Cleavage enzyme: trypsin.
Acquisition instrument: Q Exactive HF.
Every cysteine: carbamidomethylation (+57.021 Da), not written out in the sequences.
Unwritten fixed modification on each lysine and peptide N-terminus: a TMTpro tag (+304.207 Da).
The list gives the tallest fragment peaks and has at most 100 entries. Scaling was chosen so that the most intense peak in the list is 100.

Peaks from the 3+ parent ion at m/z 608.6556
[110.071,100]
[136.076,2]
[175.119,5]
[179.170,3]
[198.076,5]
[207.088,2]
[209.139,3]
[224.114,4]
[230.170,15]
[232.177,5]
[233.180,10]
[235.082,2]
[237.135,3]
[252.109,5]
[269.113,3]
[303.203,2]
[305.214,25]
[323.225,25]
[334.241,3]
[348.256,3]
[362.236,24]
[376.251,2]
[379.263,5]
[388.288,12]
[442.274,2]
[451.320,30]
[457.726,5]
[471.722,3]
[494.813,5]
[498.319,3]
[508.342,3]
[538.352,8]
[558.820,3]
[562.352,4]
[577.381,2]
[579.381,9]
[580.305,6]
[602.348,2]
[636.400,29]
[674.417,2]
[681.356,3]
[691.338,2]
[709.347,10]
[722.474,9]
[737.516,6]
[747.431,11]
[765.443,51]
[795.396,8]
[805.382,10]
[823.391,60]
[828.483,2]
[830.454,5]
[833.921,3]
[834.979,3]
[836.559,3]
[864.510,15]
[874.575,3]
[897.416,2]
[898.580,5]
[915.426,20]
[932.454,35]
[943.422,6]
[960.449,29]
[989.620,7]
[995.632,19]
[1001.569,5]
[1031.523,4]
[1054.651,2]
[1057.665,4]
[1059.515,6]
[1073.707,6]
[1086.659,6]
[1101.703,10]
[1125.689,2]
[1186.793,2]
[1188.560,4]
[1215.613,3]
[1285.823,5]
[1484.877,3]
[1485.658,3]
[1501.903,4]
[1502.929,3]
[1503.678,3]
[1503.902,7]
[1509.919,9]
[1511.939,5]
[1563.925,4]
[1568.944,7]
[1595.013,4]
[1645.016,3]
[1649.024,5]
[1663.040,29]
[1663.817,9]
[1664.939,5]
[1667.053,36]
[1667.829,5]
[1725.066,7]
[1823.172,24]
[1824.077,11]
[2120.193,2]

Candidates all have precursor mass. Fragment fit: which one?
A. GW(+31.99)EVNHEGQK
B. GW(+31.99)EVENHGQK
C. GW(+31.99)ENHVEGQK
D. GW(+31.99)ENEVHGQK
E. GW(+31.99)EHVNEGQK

C (GW(+31.99)ENHVEGQK). For the b and y ions, the match counts are 9 for A, 7 for B, 13 for C, 9 for D and 9 for E.

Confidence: 90%
Peak assignments: imm(H) (110.071) | b4+ (823.391) | y4+ (765.443) | a5+ (932.454) | y1+ (451.320) | b5+ (960.449) | y3+ (636.400) | tag ion (305.214) | b1+ (362.236) | y5+ (864.510) | y4-H2O+ (747.431) | b3+ (709.347) | b4-H2O+ (805.382) | y2+ (579.381) | a4+ (795.396) | b2+ (580.305) | b5-NH3+ (943.422) | b6+ (1059.515) | y6+ (1001.569) | internal NH (252.109) | internal NH-CO (224.114) | b7+ (1188.560) | a6+ (1031.523) | y2-NH3+ (562.352) | a3+ (681.356) | b5-H2O++ (471.722) | internal HV (237.135) | a1+ (334.241) | internal HV-CO (209.139) | b3-H2O+ (691.338)